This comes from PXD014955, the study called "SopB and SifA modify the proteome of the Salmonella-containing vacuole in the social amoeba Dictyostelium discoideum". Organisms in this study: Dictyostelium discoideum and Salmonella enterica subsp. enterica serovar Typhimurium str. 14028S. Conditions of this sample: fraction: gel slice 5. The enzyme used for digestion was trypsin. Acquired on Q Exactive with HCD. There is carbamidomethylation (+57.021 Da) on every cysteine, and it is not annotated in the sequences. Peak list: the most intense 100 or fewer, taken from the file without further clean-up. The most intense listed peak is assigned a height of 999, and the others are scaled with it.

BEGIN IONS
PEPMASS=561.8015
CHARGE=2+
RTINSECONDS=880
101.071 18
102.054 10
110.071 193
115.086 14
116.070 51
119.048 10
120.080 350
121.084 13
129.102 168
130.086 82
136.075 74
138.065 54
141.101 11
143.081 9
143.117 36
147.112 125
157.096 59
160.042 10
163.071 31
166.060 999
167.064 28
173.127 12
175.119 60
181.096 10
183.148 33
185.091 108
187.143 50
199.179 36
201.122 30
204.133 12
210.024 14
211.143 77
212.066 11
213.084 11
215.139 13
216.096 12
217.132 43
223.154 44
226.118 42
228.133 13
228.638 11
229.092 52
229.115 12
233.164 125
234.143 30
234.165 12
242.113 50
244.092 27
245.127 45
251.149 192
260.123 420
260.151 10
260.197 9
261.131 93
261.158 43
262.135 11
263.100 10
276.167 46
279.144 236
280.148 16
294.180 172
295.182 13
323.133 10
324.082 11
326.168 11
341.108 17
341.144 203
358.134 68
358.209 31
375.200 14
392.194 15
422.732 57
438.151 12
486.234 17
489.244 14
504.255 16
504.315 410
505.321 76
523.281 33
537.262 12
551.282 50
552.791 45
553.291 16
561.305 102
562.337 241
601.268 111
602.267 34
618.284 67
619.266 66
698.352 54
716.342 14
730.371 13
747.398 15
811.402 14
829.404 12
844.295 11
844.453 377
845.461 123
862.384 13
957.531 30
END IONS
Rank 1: [Formyl]-HLPQDPLFK [90%]
Formula: C53H79N13O14 | Calculated monoisotopic mass: 1121.5869 Da | Precursor mass error: +1.3 ppm | Intensity explained: 69% | Cleavages seen: 7 of 8 | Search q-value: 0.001 | Measured neutral mass: 1121.588 Da | Order not fixed by the main ion series: P6-L7
Ion assignments: y1 147.112; y2 294.180; y4 504.315; y6 747.398; y7 844.453; y7 2+ 422.732; y8 957.531; b1 166.060; b2 279.144; b4 504.255; y1-H2O 129.102; y1-NH3 130.086; y2-H2O 276.167; y6-NH3 730.371; b2-H2O 261.131; b5-H2O 601.268; b7-H2O 811.402; a1 138.065; a2 251.149; p-H2O 2+ 552.791; int(LP-CO) 183.148; int(LP) 211.143; int(QD-CO) 216.096; int(PQ) 226.118; int(LF-CO) 233.164; int(QD) 244.092; int(LF) 261.158; int(DPL) 326.168; int(PQD) 341.144; int(PLF) 358.209; int(PQDPL) 551.282; int(PQDPLF) 698.352; imm(Q) 101.071; imm(H) 110.071; imm(F) 120.080; imm(F) isotope 121.084; b1 isotope 167.064; int(LF-CO) isotope 234.165; b2-H2O isotope 262.135; b2 isotope 280.148; y2 isotope 295.182; y4 isotope 505.321; p-H2O 2+ isotope 553.291; b5-H2O isotope 602.267; y7 isotope 845.461